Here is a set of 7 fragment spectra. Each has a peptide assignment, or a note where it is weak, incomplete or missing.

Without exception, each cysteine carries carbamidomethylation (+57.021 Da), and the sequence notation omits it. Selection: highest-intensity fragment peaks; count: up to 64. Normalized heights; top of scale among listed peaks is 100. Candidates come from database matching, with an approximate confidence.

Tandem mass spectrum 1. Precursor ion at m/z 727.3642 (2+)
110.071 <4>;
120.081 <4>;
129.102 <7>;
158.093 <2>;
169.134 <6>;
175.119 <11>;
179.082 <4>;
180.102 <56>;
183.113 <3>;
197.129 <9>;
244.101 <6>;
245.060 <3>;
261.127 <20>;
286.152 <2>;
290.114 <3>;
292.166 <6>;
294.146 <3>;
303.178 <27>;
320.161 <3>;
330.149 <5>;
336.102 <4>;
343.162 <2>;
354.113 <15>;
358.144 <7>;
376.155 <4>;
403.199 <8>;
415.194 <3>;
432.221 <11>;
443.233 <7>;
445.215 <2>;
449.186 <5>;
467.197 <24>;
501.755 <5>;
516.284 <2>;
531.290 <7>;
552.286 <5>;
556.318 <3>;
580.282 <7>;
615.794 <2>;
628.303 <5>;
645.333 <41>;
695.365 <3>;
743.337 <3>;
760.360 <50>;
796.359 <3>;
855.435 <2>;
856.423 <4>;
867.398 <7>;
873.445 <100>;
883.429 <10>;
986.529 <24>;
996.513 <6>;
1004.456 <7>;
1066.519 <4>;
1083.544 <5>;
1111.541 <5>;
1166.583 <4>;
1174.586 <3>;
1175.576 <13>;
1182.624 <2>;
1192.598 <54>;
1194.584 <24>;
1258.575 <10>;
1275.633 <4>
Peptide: no peptide assigned

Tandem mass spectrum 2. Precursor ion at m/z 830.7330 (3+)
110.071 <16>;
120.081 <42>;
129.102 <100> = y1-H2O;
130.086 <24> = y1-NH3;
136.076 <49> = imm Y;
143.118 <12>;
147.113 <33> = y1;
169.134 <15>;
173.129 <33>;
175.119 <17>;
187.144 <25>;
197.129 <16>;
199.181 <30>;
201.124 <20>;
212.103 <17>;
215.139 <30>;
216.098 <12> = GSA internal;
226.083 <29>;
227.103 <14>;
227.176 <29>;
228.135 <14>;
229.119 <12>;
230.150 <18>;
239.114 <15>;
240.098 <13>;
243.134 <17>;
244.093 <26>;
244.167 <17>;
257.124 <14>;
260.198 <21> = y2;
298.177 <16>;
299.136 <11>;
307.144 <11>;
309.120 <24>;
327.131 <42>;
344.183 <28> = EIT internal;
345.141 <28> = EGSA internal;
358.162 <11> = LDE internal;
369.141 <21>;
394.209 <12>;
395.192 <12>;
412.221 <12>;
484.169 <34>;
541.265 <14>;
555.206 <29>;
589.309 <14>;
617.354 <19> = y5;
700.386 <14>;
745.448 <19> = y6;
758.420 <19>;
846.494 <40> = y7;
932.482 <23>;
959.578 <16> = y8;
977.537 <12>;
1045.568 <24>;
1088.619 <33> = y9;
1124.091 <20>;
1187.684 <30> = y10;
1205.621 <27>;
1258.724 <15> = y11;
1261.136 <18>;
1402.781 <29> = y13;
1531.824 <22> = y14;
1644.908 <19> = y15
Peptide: YDS(+79.97)NGTKLEGSAVEITKLDEIK - 60% / YDSNGT(+79.97)KLEGSAVEITKLDEIK - 40%
Positional isomers that this scan does not fully resolve.

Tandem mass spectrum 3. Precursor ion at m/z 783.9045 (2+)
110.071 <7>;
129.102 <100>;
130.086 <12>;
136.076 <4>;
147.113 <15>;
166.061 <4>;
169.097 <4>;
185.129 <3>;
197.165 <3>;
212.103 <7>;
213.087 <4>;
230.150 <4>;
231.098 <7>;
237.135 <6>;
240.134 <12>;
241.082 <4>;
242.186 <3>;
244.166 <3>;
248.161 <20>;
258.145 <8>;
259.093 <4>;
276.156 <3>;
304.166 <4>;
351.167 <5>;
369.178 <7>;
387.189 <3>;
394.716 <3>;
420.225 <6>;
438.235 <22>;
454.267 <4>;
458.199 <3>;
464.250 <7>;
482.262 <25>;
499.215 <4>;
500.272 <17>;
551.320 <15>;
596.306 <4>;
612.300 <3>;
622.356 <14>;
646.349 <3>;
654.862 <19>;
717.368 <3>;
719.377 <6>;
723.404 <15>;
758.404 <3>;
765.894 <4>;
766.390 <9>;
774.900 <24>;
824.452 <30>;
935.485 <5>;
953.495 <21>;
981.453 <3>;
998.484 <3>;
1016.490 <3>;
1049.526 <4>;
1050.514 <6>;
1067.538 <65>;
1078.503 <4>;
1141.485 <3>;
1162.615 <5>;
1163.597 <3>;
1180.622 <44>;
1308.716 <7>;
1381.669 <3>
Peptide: not identified

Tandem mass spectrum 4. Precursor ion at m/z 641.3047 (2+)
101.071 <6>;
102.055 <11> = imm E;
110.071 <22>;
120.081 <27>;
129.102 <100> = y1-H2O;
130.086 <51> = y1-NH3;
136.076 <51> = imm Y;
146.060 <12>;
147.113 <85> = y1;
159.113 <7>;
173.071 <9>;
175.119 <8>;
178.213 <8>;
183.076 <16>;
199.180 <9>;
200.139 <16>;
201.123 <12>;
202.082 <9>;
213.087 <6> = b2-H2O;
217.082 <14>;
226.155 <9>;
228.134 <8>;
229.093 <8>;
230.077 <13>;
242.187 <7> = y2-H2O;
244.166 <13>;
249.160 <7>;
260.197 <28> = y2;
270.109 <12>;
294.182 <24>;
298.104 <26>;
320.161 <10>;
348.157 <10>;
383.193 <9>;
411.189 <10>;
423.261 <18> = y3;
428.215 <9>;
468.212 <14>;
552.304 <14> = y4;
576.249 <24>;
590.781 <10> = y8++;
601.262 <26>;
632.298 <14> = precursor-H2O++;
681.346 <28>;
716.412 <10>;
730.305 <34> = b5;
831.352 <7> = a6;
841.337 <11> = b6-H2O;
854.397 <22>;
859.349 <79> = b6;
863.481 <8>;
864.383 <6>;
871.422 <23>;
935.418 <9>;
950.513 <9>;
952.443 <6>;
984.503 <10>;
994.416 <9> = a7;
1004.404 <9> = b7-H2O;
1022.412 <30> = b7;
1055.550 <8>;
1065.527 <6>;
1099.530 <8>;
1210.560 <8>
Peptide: TEKKY(+79.97)EYIK - 98%
Stretches of unproven order: E2-Y5

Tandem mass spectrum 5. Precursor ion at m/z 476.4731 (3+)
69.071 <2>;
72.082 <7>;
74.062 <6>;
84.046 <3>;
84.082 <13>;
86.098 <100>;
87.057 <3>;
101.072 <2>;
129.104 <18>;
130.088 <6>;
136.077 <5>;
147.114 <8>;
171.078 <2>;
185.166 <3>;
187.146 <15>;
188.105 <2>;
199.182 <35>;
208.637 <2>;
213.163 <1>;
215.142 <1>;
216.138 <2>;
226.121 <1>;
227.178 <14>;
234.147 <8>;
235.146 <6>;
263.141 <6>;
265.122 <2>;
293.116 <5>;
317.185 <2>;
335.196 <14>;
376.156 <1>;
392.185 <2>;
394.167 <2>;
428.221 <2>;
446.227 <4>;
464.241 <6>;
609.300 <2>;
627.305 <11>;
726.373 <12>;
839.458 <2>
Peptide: not identified

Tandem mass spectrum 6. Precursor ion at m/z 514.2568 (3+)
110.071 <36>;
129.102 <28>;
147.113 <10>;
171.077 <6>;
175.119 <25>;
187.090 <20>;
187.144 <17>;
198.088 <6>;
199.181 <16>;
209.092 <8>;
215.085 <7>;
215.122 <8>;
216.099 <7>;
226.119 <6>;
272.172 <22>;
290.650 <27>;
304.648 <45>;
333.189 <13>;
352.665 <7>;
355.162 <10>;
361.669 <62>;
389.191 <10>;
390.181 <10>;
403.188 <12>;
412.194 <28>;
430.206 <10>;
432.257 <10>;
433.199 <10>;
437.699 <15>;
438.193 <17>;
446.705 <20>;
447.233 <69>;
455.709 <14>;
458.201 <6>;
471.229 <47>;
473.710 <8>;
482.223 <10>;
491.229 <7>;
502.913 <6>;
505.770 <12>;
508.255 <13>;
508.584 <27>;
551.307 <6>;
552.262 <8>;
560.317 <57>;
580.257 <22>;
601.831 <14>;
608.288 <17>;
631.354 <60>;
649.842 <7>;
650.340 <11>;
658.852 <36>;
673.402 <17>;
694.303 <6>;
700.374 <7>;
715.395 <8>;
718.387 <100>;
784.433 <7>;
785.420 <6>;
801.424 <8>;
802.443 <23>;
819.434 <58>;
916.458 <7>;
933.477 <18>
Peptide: no confident match

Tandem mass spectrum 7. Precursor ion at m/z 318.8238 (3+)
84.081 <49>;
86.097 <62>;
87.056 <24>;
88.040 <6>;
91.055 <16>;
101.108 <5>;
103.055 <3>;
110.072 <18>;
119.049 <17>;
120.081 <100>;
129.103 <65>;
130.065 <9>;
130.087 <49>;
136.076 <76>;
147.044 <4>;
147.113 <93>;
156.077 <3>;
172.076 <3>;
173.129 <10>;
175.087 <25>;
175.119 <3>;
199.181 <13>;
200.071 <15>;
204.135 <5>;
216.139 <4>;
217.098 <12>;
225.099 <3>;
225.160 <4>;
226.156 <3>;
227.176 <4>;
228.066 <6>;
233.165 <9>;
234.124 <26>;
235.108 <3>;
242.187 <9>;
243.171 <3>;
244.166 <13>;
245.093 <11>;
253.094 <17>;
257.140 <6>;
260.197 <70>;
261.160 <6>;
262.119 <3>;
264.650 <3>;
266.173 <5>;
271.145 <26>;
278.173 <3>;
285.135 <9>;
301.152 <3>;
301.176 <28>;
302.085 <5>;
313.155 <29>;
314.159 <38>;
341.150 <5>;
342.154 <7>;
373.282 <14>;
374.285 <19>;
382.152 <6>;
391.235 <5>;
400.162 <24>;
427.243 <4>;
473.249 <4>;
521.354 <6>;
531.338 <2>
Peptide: no reliable match

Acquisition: The analysed material came from Borreliella burgdorferi.